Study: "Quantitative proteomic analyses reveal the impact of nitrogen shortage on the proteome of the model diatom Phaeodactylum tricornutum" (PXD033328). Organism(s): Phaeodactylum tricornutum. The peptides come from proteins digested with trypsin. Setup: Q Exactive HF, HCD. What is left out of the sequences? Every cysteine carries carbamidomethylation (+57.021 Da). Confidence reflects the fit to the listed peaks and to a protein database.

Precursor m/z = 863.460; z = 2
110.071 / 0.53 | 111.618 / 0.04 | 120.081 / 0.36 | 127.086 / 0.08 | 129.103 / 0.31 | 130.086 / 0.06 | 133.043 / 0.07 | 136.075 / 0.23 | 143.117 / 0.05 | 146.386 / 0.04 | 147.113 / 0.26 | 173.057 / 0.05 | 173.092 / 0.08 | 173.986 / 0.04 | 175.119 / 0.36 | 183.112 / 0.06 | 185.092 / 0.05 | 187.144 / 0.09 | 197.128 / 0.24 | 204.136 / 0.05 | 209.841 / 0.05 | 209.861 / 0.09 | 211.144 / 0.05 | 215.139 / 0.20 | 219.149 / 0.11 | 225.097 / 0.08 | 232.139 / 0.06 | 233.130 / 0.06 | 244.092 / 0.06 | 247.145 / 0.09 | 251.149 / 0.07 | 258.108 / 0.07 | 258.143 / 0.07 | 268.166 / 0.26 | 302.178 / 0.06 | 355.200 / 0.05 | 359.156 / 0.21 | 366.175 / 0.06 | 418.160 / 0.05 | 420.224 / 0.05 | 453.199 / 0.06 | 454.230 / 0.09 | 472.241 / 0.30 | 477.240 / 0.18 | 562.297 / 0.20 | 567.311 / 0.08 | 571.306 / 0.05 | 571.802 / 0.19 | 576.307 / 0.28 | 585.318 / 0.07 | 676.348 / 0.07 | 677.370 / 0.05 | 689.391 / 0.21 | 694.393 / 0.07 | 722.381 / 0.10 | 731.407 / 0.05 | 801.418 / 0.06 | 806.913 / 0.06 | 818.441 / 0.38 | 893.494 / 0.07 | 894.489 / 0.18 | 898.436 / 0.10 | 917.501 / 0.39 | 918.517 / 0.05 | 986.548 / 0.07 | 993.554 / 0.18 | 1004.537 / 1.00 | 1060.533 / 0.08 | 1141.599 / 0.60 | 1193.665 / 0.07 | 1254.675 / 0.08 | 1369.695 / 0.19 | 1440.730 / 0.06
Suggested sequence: LTAADLHSVEIVGGSTR [near certain]
Monoisotopic mass: 1724.9057 Da | Cleavages seen: 14 of 16 | Source protein: Heat shock protein Hsp70 (HSP70F, B7GE61) | Protein positions: 355-371 | Measured neutral mass: 1724.905 Da | Order not shown by the fragments: G14-T16
Peak assignments:
  1004.537 y(10)
  1141.599 y(11)
  110.071 immonium H
  917.501 y(9)
  818.441 y(8)
  175.119 y(1)
  472.241 b(5)
  576.307 y(6)
  268.166 b(3)-H2O
  197.128 b(2)-H2O
  689.391 y(7)
  359.156 int TAAD
  562.297 y(11)-H2O^2
  215.139 b(2)
  1369.695 y(13)
  477.240 y(5)
  722.381 b(7)
  187.144 a(2)
  454.230 b(5)-H2O
  173.092 int TA
  567.311 b(6)-H2O
  1254.675 y(12)
  225.097 int HS
  258.108 int AAD
  676.348 y(13)-H2O^2
  251.149 int LH
  585.318 b(6)
  806.913 y(16)^2
  801.418 y(8)-NH3
  366.175 int DLH
  1440.730 y(14)
  420.224 y(4)
  571.306 y(11)^2